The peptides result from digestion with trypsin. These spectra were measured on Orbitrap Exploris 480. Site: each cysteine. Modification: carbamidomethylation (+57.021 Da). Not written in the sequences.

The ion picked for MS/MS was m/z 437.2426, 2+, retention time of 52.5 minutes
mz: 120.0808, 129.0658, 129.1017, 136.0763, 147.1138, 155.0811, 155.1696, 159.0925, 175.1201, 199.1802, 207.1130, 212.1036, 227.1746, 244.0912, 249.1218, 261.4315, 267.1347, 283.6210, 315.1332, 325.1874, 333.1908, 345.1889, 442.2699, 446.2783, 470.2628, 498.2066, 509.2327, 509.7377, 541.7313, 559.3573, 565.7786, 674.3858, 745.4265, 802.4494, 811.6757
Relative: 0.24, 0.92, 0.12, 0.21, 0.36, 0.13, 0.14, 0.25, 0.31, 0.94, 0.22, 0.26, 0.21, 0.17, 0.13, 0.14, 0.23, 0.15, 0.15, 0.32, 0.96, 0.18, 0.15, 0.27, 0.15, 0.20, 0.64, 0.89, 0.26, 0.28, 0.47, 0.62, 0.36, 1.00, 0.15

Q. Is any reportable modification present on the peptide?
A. No, none to report.

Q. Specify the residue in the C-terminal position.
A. Lysine (K)

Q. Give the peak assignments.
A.
y1 +K 147.1138
y2 +W 333.1908
y3 +L 446.2783
y4 +L 559.3573
y5 +D 674.3858
y6 +A 745.4265
y7 +G 802.4494
b2 +AG 129.0658
b4 +AD 315.1332
y1-H2O 129.1017
internal LL-CO 199.1802
internal LL 227.1746
internal GAD 244.0912
imm(W) 159.0925

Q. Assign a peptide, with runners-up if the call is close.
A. AGADLLWK
Assignment confidence: 99%